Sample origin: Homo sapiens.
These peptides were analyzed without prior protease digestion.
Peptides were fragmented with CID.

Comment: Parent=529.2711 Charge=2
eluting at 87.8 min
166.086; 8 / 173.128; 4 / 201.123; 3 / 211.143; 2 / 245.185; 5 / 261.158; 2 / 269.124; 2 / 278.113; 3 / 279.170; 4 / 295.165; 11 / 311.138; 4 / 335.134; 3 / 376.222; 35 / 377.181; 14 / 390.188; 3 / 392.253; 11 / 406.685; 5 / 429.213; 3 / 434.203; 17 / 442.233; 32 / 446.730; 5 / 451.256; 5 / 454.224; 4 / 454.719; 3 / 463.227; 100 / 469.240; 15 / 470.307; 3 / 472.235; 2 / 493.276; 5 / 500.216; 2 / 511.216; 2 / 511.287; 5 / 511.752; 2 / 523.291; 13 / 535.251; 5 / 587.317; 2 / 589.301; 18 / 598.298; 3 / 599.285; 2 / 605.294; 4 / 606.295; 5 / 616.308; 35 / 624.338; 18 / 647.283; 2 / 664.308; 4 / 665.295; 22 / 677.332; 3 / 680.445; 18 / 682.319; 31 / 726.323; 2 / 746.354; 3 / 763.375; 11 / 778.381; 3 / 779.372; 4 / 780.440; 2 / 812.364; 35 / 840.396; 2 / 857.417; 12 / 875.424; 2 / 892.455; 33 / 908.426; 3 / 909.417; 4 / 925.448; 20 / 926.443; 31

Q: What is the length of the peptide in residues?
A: Its length is 9 residues.

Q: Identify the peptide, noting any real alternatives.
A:
1) NYGVTFPIF (very high, 99%)

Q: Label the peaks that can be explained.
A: 166.086 (y1 +F) | 279.170 (y2 +I) | 376.222 (y3 +P) | 523.291 (y4 +F) | 624.338 (y5 +T) | 278.113 (b2 +NY) | 335.134 (b3 +G) | 434.203 (b4 +V) | 535.251 (b5 +T) | 682.319 (b6 +F) | 779.372 (b7 +P) | 892.455 (b8 +I) | 261.158 (y2-H2O) | 664.308 (b6-H2O) | 665.295 (b6-NH3) | 875.424 (b8-NH3)

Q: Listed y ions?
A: y1, y2, y3, y4 and y5.